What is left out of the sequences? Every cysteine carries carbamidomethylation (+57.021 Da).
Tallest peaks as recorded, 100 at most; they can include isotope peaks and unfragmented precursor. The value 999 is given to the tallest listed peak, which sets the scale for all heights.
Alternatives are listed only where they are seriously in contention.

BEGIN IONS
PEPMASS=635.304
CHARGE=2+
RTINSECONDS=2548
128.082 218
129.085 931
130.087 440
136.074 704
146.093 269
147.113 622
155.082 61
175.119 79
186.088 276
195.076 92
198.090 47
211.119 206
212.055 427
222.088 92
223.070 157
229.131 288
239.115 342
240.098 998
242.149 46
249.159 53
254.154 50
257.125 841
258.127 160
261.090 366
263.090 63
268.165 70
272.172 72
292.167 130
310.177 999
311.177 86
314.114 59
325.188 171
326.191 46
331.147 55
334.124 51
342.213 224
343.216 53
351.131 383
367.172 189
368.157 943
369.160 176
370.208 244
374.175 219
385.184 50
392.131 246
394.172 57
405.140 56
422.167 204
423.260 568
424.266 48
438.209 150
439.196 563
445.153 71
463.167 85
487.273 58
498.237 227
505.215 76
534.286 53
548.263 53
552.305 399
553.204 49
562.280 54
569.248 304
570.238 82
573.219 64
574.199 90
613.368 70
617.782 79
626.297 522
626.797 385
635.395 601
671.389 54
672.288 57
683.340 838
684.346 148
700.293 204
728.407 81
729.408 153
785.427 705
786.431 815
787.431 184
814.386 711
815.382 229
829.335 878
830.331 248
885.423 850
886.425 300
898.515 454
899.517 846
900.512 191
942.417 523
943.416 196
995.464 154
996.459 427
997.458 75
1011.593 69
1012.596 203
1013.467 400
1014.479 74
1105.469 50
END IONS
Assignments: y1 +K 147.113 | y2 +Y 310.177 | y3 +L 423.260 | y4 +E 552.305 | y5 +M 683.340 | y6 +M 814.386 | y7 +A 885.423 | b2 +QQ 257.125 | b3 +Q 385.184 | y2-H2O 292.167 | y8-H2O 995.464 | y8-NH3 996.459 | y8-H2O²⁺ 498.237 | b2-H2O 239.115 | b2-NH3 240.098 | b3-H2O 367.172 | b3-NH3 368.157 | b4-H2O 438.209 | b4-NH3 439.196 | b5-H2O 569.248 | b5-NH3 570.238 | b6-H2O 700.293 | b7-H2O 829.335 | b8-H2O 942.417 | a2 229.131 | prec-H2O²⁺ 626.297 | internal ME 261.090 | internal MM 263.090 | internal QAM 331.147 | internal AMM 334.124 | internal MEL 374.175 | internal MME 392.131 | internal AMME 463.167 | internal MMEL 505.215 | Y immonium 136.074 | b2 13C 258.127 | y2 13C 311.177 | b3-NH3 13C 369.160 | y3 13C 424.266 | prec-H2O²⁺ 13C 626.797 | y5 13C 684.346 | b7-H2O 13C 830.331 | y7 13C 886.425 | b8-H2O 13C 943.416 | y8-NH3 13C 997.458
Best candidate: QQQAMMELYK, near certain, 99%
Modified residues: none
Formula: C54H88N14O17S2
Calculated monoisotopic mass: 1268.5893 Da
Backbone bonds with an ion: 8 of 9
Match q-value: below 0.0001
From protein: Membrane protein insertase YidC (yidC, Q576U0)
Organism: Brucella abortus
Observed mass: 1268.593 Da
Order not shown by the fragments: none

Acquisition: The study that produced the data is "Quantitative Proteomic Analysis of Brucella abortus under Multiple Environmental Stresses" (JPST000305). The material is from Brucella abortus. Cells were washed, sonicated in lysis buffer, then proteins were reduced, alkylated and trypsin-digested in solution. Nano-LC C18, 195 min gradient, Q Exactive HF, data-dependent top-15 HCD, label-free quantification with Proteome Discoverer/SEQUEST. Sample conditions: strain: 104-M; material: cells. Protease for the digest: trypsin.